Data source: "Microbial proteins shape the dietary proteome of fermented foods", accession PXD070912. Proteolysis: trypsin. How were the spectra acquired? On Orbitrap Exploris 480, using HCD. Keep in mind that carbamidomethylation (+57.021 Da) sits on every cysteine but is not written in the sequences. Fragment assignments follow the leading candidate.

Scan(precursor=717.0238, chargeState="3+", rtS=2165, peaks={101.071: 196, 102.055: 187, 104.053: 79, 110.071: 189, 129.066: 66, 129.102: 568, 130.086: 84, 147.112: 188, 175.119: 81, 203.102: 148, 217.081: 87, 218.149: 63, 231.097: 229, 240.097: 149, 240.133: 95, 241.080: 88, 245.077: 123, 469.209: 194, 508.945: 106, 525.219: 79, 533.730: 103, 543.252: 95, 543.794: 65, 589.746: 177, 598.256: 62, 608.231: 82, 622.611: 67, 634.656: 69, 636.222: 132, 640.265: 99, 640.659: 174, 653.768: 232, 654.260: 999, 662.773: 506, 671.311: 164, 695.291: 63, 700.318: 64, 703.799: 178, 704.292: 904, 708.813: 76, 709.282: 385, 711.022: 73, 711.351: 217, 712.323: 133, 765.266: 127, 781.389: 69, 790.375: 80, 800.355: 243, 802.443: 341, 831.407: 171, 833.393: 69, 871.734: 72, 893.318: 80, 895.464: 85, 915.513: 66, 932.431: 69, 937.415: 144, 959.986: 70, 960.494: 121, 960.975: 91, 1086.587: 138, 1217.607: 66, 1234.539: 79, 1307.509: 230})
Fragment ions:
147.112: y1
218.149: y2
802.443: y8
915.513: y9
1086.587: y11
543.794: y11++
895.464: y17++
959.986: y18++
231.097: b2
932.431: b8
1234.539: b11
129.102: y1-H2O
130.086: y1-NH3
203.102: a2
711.022: prec-H2O+++
711.351: prec-NH3+++
101.071: imm(Q)
102.055: imm(E)
104.053: imm(M)
960.494: y18++ 13C
Sequence: TEEKTNQTMGNIGEKAQAAK
How sure: 0.90
Mods: none
Calculated monoisotopic mass: 2148.0481 Da
Precursor mass error: +0.7 ppm
Matched intensity: 29%
Backbone bonds with an ion: 8 of 19
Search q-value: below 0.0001
Precursor neutral mass: 2148.050 Da